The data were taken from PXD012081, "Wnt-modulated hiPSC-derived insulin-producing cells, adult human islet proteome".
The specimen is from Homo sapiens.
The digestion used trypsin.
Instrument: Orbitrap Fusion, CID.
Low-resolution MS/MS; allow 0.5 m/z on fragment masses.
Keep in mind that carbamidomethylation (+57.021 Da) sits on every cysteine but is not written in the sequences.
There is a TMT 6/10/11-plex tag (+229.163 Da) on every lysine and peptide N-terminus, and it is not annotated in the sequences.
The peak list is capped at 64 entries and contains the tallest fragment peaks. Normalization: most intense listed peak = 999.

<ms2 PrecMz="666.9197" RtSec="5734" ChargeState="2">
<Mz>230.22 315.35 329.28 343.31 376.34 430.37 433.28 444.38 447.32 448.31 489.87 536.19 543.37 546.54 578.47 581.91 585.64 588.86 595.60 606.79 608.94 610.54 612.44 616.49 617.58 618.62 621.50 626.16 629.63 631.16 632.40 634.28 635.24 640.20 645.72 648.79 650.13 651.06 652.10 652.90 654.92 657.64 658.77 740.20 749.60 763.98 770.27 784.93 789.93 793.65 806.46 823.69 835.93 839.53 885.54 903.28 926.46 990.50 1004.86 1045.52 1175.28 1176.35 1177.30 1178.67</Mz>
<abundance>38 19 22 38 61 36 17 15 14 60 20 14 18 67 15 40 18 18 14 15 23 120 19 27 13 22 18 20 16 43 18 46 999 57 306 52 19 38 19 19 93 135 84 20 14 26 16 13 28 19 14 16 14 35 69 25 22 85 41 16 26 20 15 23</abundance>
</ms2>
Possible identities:
  LSPIM(+15.99)LGK [99%]
Modified residues: oxidation on M5; Precursor mass error: -0.3 ppm; Intensity explained: 15%; Bonds covered: 4 of 7; Protein: Desumoylating isopeptidase 1 (DESI1, Q6ICB0); Order taken from the database: P3-M5, L6-G7
Peak assignments:
b1	343.31
y1	376.34
b2	430.37
y3	546.54
prec-H2O²⁺	657.64
y6-H2O	885.54
y7	990.50